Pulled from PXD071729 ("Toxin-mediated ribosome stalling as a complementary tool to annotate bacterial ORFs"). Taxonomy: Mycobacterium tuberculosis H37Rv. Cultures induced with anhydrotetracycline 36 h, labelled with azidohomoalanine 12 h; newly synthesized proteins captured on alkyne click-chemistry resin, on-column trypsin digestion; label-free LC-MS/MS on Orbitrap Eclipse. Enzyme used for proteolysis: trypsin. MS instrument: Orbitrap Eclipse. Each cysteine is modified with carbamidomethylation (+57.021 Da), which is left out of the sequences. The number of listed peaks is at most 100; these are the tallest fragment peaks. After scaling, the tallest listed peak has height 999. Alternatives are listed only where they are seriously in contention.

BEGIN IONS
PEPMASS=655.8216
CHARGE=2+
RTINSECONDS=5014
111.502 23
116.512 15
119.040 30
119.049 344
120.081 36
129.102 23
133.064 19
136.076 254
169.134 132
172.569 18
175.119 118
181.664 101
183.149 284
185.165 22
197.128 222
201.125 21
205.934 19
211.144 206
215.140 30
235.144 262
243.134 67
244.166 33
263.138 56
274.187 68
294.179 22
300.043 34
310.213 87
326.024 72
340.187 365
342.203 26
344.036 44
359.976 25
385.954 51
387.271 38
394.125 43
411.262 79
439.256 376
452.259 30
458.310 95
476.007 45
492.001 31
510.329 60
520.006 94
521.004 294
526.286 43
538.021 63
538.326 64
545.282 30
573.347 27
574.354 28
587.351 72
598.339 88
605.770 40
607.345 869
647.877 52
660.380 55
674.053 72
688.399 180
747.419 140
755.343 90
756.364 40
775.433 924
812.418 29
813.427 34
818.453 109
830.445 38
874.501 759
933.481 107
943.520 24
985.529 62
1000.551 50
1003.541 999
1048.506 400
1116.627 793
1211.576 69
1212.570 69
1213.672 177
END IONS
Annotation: imm(Y) = 136.076, y1+ = 175.119, a2+ = 235.144, b2+ = 263.138, y2+ = 274.187, y3+ = 387.271, y4+ = 573.347, y5+ = 660.380, y6+ = 747.419, y7+ = 818.453, y8+ = 933.481, y9+ = 1048.506, y10+ = 1211.576, y10+ isotope = 1212.570
First choice: VYDDASSWLVR (prob. 99%)
Monoisotopic mass: 1309.6303 Da | Bond coverage: 10 of 10 | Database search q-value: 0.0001 | Species: Mycobacterium tuberculosis | Residues the ladder does not order: none